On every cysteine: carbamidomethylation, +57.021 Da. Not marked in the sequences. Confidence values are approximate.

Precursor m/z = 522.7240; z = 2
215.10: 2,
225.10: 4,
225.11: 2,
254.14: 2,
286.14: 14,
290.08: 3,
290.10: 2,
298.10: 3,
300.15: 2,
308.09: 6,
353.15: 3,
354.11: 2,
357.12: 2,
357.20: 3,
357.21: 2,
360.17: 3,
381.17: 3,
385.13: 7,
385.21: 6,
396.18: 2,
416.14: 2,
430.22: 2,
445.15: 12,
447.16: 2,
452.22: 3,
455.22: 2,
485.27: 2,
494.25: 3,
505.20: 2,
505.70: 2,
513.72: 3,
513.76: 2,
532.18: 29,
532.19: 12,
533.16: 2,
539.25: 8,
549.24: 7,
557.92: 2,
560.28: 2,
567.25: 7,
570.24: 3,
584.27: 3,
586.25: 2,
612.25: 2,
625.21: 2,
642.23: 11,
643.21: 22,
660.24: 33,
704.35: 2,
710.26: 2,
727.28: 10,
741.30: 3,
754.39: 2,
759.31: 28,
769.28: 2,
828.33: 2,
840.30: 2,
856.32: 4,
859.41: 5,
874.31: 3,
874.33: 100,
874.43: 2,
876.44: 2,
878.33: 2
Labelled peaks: {"y2": 308.09, "y3": 445.15, "y4": 532.18, "y5": 660.24, "y6": 759.31, "y7": 874.33, "b3": 286.14, "b4": 385.21, "y2-H2O": 290.08, "y5-H2O": 642.23, "y5-NH3": 643.21, "y6-H2O": 741.30, "y7-H2O": 856.32, "a4": 357.21, "p-H2O++": 513.72, "internal HC": 298.10, "internal SHC": 385.13, "internal VQSH": 452.22}
Possible identities:
- GIDVQSHCE (near certain, 99%)
Molecular formula: C41H65N13O17S
Calculated mass: 1043.4342 Da
Mass error: -0.7 ppm
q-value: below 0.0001
Organism: Caulobacter vibrioides
Measured neutral mass: 1043.433 Da

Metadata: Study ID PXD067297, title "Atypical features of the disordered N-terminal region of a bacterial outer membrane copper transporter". Derived from Caulobacter vibrioides NA1000. Conditions of this sample: strain: NA1000; medium: PYE. Proteolysis was carried out with trypsin. The instrument used was timsTOF Pro.